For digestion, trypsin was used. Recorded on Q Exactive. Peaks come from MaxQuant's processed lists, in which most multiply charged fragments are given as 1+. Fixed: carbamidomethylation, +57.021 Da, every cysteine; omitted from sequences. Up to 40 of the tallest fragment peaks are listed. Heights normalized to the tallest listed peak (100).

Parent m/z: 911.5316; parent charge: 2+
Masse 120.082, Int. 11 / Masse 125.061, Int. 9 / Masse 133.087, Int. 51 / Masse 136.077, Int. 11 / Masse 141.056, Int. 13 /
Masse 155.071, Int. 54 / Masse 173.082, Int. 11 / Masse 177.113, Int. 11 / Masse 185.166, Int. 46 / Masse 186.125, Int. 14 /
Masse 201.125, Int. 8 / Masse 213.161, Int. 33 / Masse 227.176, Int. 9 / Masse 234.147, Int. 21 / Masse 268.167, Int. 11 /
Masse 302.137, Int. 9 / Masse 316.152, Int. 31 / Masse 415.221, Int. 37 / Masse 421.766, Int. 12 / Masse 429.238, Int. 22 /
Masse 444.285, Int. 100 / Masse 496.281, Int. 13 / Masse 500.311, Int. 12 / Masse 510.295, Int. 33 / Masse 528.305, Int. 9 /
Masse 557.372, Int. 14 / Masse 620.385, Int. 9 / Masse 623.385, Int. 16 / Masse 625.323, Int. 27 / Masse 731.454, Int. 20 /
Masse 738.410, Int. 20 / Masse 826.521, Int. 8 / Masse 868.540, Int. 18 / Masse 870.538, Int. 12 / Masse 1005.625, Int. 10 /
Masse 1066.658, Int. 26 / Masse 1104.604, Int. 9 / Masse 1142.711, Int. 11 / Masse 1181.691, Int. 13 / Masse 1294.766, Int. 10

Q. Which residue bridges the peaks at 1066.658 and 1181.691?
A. They sit 115.033 apart, and that matches aspartate (D) (residue mass 115.027).

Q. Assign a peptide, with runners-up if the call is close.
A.
1. LVSDIIDPVALEIPLSK: confident, 99%

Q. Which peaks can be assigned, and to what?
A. 234.15 [y2], 444.29 [y4], 557.37 [y5], 870.54 [y8], 1066.66 [y10], 1181.69 [y11], 1294.77 [y12], 213.16 [b2], 415.22 [b4], 528.31 [b5], 510.30 [b5-H2O], 623.39 [b6-H2O], 738.41 [b7-H2O], 185.17 [a2], 500.31 [a5], 201.13 [internal LS], 227.18 [internal II], 268.17 [internal PVA], 302.14 [internal VSD], 316.15 [internal SDI], 429.24 [internal SDII]

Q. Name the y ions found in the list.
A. y2, y4, y5, y8, y10, y11 and y12.

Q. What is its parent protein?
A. Telomere-associated protein RIF1 (RIF1, Q5UIP0), residues 2399 to 2415.

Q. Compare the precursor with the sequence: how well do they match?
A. With a calculated m/z of 911.5322, the error comes to -0.7 ppm.

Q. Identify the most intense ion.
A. The peak at m/z 444.285 is y4: the last 4 residues (PLSK), charge 1+.